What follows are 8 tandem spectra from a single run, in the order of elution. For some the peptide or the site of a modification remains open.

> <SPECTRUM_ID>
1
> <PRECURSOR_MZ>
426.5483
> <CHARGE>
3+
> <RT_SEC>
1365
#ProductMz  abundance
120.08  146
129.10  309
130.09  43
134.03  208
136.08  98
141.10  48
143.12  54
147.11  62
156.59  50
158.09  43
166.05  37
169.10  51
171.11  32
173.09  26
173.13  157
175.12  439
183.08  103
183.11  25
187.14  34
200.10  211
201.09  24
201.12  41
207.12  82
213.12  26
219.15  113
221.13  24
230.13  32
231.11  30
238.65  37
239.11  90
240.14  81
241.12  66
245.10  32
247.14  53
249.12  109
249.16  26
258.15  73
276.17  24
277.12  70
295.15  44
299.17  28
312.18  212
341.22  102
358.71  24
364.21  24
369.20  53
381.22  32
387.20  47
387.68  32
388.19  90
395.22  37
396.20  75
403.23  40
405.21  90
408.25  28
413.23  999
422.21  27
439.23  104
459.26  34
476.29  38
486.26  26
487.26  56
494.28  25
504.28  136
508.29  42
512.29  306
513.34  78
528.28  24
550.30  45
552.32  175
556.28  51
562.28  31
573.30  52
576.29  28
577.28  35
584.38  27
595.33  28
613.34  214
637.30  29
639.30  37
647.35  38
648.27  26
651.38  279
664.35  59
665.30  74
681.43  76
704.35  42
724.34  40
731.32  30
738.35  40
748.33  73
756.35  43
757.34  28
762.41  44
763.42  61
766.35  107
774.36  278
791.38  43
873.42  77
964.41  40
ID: KEFVC[+58.0055]TVTHR, 0.90
Labelled peaks: y1 +R at 175.12; y2 +H at 312.18; y2++ at 156.59; y3 +T at 413.23; y3++ at 207.12; y4 +V at 512.29; y5 +T at 613.34; y6 +C[+58.0055] at 774.36; y6++ at 387.68; y7 +V at 873.42; b2 +KE at 258.15; b3 +F at 405.21; b4 +V at 504.28; b5 +C[+58.0055] at 665.30; b6 +T at 766.35; y1-NH3 at 158.09; y2-NH3 at 295.15; y3-H2O at 395.22; y3-NH3 at 396.20; y4-H2O at 494.28; y5-H2O at 595.33; y6-H2O at 756.35; b2-H2O at 240.14; b2-NH3 at 241.12; b3-H2O at 387.20; b3-NH3 at 388.19; b4-NH3 at 487.26; b5-NH3 at 648.27; b6-H2O at 748.33; a4 at 476.29; a5 at 637.30; a6 at 738.35; internal-TV-CO at 173.13; internal-TV-H2O at 183.11; internal-TV at 201.12; internal-FV-CO at 219.15; internal-TH at 239.11; internal-FV at 247.14; internal-EF-CO at 249.12; internal-EF at 277.12; internal-TVTH at 439.23; immonium F at 120.08; y6-H2O isotope at 757.34

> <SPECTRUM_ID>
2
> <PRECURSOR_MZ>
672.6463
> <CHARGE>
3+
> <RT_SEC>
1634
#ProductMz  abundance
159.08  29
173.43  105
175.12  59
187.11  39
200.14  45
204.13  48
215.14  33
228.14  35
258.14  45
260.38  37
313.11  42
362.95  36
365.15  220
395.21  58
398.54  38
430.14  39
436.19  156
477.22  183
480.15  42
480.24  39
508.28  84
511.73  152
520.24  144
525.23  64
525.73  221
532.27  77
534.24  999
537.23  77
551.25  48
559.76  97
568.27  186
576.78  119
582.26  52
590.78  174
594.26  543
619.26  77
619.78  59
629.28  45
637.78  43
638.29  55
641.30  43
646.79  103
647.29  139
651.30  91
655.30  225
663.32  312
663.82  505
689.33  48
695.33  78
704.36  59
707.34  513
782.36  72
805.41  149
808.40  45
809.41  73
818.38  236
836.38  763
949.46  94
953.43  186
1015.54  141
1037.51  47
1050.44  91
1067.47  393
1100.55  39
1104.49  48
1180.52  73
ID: TGVHHYSGNNIELGTAC[+58.0055]GK, 0.90
Labelled peaks: y2 +GK at 204.13; y3 +C[+58.0055] at 365.15; y4 +A at 436.19; y5 +T at 537.23; y6 +G at 594.26; y7 +L at 707.34; y8 +E at 836.38; y9 +I at 949.46; b2 +TG at 159.08; b3 +V at 258.14; b4 +H at 395.21; b5 +H at 532.27; b6 +Y at 695.33; b7 +S at 782.36; b9 +GN at 953.43; b9++ at 477.22; b10 +N at 1067.47; b10++ at 534.24; b11++ +I at 590.78; b12++ +E at 655.30; y2-NH3 at 187.11; y7-H2O at 689.33; y8-H2O at 818.38; b10-NH3 at 1050.44; b10-H2O++ at 525.23; b10-NH3++ at 525.73; b11-NH3++ at 582.26; b12-NH3++ at 646.79; internal-NI-CO at 200.14; internal-NI at 228.14; b12-NH3++ isotope at 647.29

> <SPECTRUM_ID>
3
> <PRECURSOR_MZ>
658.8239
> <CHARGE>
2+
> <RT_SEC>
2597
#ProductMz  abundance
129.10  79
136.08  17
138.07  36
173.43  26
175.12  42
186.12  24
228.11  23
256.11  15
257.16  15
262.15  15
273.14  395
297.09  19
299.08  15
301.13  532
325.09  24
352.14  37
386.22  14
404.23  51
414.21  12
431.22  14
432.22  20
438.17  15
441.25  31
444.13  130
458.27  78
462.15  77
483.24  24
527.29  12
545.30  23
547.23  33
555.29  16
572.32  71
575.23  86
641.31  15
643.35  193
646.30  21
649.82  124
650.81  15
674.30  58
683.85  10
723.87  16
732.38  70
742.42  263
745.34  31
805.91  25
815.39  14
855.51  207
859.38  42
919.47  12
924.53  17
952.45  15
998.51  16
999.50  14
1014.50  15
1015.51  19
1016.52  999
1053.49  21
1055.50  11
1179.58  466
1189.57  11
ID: HYC[+58.0055]IVANPVSR, 0.90
Labelled peaks: y1 +R at 175.12; y2 +S at 262.15; y4 +PV at 458.27; y5 +N at 572.32; y6 +A at 643.35; y7 +V at 742.42; y8 +I at 855.51; y9 +C[+58.0055] at 1016.52; y10 +Y at 1179.58; b2 +HY at 301.13; b3 +C[+58.0055] at 462.15; b4 +I at 575.23; b5 +V at 674.30; b6 +A at 745.34; b7 +N at 859.38; b9 +PV at 1055.50; y4-NH3 at 441.25; y5-NH3 at 555.29; y9-H2O at 998.51; y9-NH3 at 999.50; b3-H2O at 444.13; a2 at 273.14; a4 at 547.23; a5 at 646.30; prec-H2O++ at 649.82; internal-YC[+58.0055]-CO at 297.09; internal-YC[+58.0055] at 325.09; internal-YC[+58.0055]I at 438.17; immonium Y at 136.08

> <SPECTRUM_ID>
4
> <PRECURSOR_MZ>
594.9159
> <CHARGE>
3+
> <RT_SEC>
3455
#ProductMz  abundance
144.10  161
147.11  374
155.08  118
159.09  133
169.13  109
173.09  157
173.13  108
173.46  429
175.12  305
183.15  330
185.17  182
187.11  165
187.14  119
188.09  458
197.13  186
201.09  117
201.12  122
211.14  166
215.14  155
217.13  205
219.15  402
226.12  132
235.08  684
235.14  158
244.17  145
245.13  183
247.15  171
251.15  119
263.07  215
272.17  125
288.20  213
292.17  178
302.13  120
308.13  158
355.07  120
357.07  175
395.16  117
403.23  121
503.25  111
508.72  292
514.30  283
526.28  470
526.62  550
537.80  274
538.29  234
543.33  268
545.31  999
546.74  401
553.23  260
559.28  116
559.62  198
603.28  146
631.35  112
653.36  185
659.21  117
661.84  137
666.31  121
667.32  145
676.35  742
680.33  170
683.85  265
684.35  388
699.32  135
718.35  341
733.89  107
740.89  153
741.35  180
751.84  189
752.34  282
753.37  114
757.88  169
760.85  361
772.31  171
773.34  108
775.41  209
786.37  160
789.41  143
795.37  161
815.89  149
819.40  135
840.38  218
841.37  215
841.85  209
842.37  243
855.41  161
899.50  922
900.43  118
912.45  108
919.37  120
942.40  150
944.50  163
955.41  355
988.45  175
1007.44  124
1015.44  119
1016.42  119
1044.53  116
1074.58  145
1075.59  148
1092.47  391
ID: TC[+58.0055]EWIHDSSLSASC[+58.0055]K, 0.90
Labelled peaks: y1 +K at 147.11; y2 +C[+58.0055] at 308.13; y3 +S at 395.16; y5 +SA at 553.23; y6 +L at 666.31; y8 +SS at 840.38; y9 +D at 955.41; y10 +H at 1092.47; y10++ at 546.74; y11++ +I at 603.28; y13++ +EW at 760.85; y14++ +C[+58.0055] at 841.37; b2 +TC[+58.0055] at 263.07; y13-H2O++ at 751.84; y13-NH3++ at 752.34; a2 at 235.08; immonium W at 159.09

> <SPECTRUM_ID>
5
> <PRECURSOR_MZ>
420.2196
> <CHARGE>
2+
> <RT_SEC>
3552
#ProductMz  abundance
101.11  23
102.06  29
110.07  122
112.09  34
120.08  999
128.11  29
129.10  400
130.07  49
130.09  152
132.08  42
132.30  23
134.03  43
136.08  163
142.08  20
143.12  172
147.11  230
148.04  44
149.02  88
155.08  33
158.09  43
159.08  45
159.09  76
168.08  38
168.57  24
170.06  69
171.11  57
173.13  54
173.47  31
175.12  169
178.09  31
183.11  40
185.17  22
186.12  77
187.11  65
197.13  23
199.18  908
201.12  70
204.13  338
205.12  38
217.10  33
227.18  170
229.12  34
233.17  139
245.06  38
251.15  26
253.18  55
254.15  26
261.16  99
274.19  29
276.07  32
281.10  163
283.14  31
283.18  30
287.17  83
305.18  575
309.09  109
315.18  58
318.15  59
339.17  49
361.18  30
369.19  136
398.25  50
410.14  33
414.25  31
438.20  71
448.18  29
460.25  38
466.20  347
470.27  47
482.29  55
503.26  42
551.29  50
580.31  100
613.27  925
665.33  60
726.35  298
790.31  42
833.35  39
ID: LLFC[+58.0055]TGK, 0.60 or LIFC[+58.0055]TGK, 0.30
Labelled peaks (top candidate): y1 +K at 147.11; y2 +G at 204.13; y3 +T at 305.18; y4 +C[+58.0055] at 466.20; y5 +F at 613.27; y6 +L at 726.35; b2 +LL at 227.18; y1-H2O at 129.10; y1-NH3 at 130.09; y2-H2O at 186.12; y2-NH3 at 187.11; y3-H2O at 287.17; y4-H2O at 448.18; a2 at 199.18; internal-TG at 159.08; internal-LF-CO at 233.17; internal-LF at 261.16; internal-FC[+58.0055]-CO at 281.10; internal-FC[+58.0055] at 309.09; internal-FC[+58.0055]T at 410.14; immonium K at 101.11; immonium F at 120.08

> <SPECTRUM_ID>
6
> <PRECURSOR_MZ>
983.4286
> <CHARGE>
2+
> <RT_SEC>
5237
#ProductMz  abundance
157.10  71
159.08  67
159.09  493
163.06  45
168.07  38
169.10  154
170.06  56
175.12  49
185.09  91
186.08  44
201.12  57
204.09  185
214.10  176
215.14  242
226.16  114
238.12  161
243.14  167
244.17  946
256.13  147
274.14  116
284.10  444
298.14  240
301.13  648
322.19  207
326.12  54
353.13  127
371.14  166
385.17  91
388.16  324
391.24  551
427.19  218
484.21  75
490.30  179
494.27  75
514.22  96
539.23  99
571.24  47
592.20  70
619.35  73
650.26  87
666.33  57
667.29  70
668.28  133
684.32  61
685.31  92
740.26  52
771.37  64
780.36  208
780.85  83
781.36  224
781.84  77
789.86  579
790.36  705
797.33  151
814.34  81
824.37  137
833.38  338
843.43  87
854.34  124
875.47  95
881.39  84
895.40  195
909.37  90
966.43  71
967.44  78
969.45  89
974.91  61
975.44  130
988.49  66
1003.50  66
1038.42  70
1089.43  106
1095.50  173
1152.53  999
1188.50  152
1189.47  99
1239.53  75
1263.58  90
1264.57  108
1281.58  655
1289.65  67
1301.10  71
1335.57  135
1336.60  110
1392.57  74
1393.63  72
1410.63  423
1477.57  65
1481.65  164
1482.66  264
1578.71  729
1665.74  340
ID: WNSPAEEGLSDC[+58.0055]EVFPK, 0.90
Labelled peaks: y2 +PK at 244.17; y3 +F at 391.24; y4 +V at 490.30; y5 +E at 619.35; y6 +C[+58.0055] at 780.36; y7 +D at 895.40; y9 +LS at 1095.50; y10 +G at 1152.53; y11 +E at 1281.58; y12 +E at 1410.63; y13 +A at 1481.65; y14 +P at 1578.71; y14++ at 789.86; y15 +S at 1665.74; y15++ at 833.38; b2 +WN at 301.13; b3 +S at 388.16; b7 at 814.34; y2-H2O at 226.16; y11-H2O at 1263.58; y11-NH3 at 1264.57; y14-H2O++ at 780.85; y14-NH3++ at 781.36; y15-H2O++ at 824.37; y16-H2O++ at 881.39; b2-NH3 at 284.10; b3-NH3 at 371.14; b5-NH3 at 539.23; b6-H2O at 667.29; b6-NH3 at 668.28; b7-NH3 at 797.33; b8-NH3 at 854.34; b9-H2O at 966.43; b9-NH3 at 967.44; prec-NH3++ at 974.91; internal-SP-CO at 157.10; internal-PA at 169.10; internal-SP at 185.09; internal-LS at 201.12; internal-SPA-H2O at 238.12; internal-SPA at 256.13; internal-PAE at 298.14; internal-SPAE at 385.17; internal-PAEE at 427.19; internal-PAEEG at 484.21; immonium W at 159.09; y14++ isotope at 790.36; y13 isotope at 1482.66

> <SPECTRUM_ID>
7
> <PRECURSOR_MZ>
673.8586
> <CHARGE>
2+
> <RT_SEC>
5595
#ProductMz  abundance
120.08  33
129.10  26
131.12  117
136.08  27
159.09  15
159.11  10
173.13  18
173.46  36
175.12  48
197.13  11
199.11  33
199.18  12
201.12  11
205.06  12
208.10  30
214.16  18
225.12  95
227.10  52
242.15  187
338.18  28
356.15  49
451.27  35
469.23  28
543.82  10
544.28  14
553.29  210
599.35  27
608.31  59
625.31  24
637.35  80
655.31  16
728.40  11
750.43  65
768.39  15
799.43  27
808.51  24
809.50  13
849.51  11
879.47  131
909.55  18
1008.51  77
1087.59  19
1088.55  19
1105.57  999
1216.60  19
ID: IQPEELWLYR, 0.99
Calculated monoisotopic mass: 1345.7030 Da; Error: -0.3 ppm; Order taken from the database: I1-Q2
Labelled peaks: y1 +R at 175.12; y2 +Y at 338.18; y3 +L at 451.27; y4 +W at 637.35; y5 +L at 750.43; y6 +E at 879.47; y7 +E at 1008.51; y8 +P at 1105.57; y8++ at 553.29; b2 +IQ at 242.15; y8-NH3 at 1088.55; y8-H2O++ at 544.28; y9-NH3 at 1216.60; y9-H2O++ at 608.31; b2-NH3 at 225.12; a2 at 214.16; internal-PE-CO at 199.11; internal-PE at 227.10; internal-PEE at 356.15; internal-PEEL at 469.23; internal-PEELW at 655.31; internal-PEELWL at 768.39; immonium Y at 136.08; immonium W at 159.09

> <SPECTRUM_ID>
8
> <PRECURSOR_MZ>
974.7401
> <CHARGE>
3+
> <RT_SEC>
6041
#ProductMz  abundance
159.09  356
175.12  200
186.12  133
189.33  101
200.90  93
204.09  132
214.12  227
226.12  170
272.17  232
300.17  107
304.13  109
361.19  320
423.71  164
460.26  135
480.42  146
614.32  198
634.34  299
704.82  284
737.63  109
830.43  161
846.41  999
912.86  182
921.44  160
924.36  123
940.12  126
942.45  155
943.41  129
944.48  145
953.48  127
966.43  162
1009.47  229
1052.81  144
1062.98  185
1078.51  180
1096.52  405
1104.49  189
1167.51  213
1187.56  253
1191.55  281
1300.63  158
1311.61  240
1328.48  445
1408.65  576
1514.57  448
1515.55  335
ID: TRDGSDYEGWC[+58.0055]WPGSASYPDFTNPR, 0.90
Labelled peaks: y1 +R at 175.12; y2 +P at 272.17; y5 +FTN at 634.34; y7 +PD at 846.41; y7++ at 423.71; y8 +Y at 1009.47; y9 +S at 1096.52; y12 +GSA at 1311.61; y13 +P at 1408.65; y13++ at 704.82; b8 at 924.36; b11 +GWC[+58.0055] at 1328.48; b12 +W at 1514.57; y9-H2O at 1078.51; immonium W at 159.09; b12 isotope at 1515.55

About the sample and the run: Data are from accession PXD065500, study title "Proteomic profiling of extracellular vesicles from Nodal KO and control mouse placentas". The biological source of the sample is Mus musculus. Conditions of this sample: material: placental extracellular vesicles; time: embryonic day 10.5; extract: size exclusion chromatography EVs, gel band. enzyme=trypsin. Analysis was carried out on Orbitrap Fusion.